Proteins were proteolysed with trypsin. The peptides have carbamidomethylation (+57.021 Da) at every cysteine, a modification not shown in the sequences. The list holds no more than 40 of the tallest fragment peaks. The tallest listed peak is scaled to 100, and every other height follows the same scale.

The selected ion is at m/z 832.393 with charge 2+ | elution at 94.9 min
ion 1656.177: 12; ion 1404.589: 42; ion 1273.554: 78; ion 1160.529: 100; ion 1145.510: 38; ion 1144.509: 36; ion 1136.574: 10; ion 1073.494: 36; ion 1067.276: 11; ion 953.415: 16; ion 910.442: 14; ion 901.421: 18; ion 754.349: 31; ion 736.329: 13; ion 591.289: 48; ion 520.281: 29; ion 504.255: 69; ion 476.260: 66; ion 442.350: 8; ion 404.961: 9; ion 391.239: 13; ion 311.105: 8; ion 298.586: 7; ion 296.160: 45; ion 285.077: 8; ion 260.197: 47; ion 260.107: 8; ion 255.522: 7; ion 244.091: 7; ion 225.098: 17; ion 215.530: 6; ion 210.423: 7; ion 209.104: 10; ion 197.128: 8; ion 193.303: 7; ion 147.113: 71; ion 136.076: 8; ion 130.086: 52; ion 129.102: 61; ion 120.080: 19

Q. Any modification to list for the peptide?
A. Yes, the peptide has cyclisation to pyroglutamate on the N-terminus.

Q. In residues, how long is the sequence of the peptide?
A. Residues: 14.

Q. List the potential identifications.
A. (-17.03)-QIAAHSYFNEEMIK
Probability correct: 0.99
Other contenders: none found

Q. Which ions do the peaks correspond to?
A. 120.080 -> F immonium | 129.102 -> y1-H2O | 130.086 -> y1-NH3 | 136.076 -> Y immonium | 147.113 -> y1 | 197.128 -> a2 | 209.104 -> internal AH | 225.098 -> internal HS | 244.091 -> internal NE | 260.197 -> y2 | 296.160 -> b3 | 391.239 -> y3 | 476.260 -> a5 | 504.255 -> b5 | 520.281 -> y4 | 591.289 -> b6 | 736.329 -> b7-H2O | 754.349 -> b7 | 901.421 -> b8 | 910.442 -> y7 | 1073.494 -> y8 | 1144.509 -> b10 | 1145.510 -> b10 M+1 | 1160.529 -> y9 | 1273.554 -> b11 | 1404.589 -> b12

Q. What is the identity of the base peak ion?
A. The peak at m/z 1160.529 is assigned to y9, which represents the last 9 residues (SYFNEEMIK), charge 1+.

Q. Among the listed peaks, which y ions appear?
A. y1, y2, y3, y4, y7, y8 and y9.

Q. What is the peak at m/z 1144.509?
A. m/z 1144.509 is labelled b10, which refers to the first 10 residues (QIAAHSYFNE), charge 1+.

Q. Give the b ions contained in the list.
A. b3, b5, b6, b7, b8, b10, b11 and b12.